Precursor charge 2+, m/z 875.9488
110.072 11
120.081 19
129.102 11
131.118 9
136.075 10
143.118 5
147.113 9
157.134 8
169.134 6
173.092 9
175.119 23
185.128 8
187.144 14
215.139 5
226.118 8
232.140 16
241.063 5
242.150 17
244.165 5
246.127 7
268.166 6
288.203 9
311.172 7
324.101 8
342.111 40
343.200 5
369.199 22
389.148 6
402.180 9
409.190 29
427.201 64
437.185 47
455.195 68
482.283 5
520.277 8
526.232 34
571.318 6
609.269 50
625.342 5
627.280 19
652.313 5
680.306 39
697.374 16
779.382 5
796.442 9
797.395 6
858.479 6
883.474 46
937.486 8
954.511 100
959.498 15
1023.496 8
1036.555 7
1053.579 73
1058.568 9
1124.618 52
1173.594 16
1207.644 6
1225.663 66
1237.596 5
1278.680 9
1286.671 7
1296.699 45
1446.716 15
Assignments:
110.072,immonium H
157.134,int. IA-CO
173.092,int. AT
175.119,y1
185.128,int. IA
187.144,int. TI-CO
215.139,int. TI
232.140,y2
241.063,b2
242.150,int. AVA
324.101,b3-H2O
342.111,b3
343.200,int. ATAV
369.199,y3
427.201,a4
437.185,b4-H2O
455.195,b4
482.283,y4
526.232,b5
609.269,b6-H2O
627.280,b6
680.306,b7-H2O
697.374,y6
779.382,b8-H2O
796.442,y7
883.474,y8
937.486,y9-NH3
954.511,y9
1036.555,y10-NH3
1053.579,y10
1124.618,y11
1207.644,y12-H2O
1225.663,y12
1278.680,y13-H2O
1296.699,y13
Best candidate: C(pyrocam)PTIATAVASVNTLHGR
Assignment confidence: 75%
Other possibilities: something unlisted (prob. 25%)

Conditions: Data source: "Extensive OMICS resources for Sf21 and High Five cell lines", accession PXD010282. The study's record names Spodoptera frugiperda and Trichoplusia ni. The sample: strain: Sf21; material: cells; extract: tryptic peptides, high pH reversed-phase prefractionated; method: MaxQuant Andromeda peak list, HCD FTMS. Enzyme: trypsin. Peaks come from MaxQuant's processed lists, in which most multiply charged fragments are given as 1+.